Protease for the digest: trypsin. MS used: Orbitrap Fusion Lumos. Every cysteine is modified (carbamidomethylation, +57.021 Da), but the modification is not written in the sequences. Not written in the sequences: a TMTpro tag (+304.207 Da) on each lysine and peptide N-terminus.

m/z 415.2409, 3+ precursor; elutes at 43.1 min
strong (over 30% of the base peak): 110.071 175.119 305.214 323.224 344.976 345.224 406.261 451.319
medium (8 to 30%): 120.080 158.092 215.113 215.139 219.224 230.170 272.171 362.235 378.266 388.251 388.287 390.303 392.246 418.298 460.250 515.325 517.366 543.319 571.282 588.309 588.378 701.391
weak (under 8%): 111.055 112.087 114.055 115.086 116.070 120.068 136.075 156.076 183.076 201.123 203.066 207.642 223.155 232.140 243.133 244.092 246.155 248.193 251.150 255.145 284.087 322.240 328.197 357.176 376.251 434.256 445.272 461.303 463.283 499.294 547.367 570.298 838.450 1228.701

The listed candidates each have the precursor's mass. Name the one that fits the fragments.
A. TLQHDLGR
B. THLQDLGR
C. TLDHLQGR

B, i.e. THLQDLGR. Number of matched b and y ions: 6 for A, 9 for B and 4 for C.

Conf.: 99%
Assigned peaks: 175.119 -> y1+, 232.140 -> y2+, 345.224 -> y3+, 460.250 -> y4+, 588.309 -> y5+, 701.391 -> y6+, 838.450 -> y7+, 406.261 -> b1+, 543.319 -> b2+, 158.092 -> y1-NH3+, 215.113 -> y2-NH3+, 328.197 -> y3-NH3+, 570.298 -> y5-H2O+, 571.282 -> y5-NH3+, 378.266 -> a1+, 515.325 -> a2+, 223.155 -> HL-CO internal, 244.092 -> QD internal, 251.150 -> HL internal, 357.176 -> LQD internal, 110.071 -> immonium H, 112.087 -> immonium R-NH3, 305.214 -> intact tag